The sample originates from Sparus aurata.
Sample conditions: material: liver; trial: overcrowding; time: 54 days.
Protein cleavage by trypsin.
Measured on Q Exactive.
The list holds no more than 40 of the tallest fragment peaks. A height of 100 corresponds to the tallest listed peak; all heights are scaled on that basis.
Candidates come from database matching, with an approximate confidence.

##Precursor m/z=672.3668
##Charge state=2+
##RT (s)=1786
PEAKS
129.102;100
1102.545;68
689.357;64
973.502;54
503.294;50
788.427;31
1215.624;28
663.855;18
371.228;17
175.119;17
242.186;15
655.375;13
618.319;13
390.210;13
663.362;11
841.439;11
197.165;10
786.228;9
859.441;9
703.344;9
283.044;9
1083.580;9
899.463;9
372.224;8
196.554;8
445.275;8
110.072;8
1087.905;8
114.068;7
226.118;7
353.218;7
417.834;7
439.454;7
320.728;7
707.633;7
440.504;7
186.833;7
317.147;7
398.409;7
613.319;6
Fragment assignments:
  1102.545 y10
  689.357 y6
  973.502 y9
  503.294 y4
  788.427 y7
  1215.624 y11
  663.855 precursor-NH3^2+
  371.228 b3
  175.119 y1
  242.186 b2
  655.375 b6
  618.319 y5
  390.210 y3
  663.362 precursor-H2O^2+
  841.439 b8
  899.463 y8-NH3
  353.218 b3-H2O
Match: KLEGQVADLQSR
Certainty: high, 99%
PTMs: none | Error: -1.1 ppm | Share of listed intensity explained: 62% | Cleavages seen: 9 of 11 | Protein match: Myosin, heavy chain 11a, smooth muscle (MYH11, A0A671WNR2) | Taxon: Sparus aurata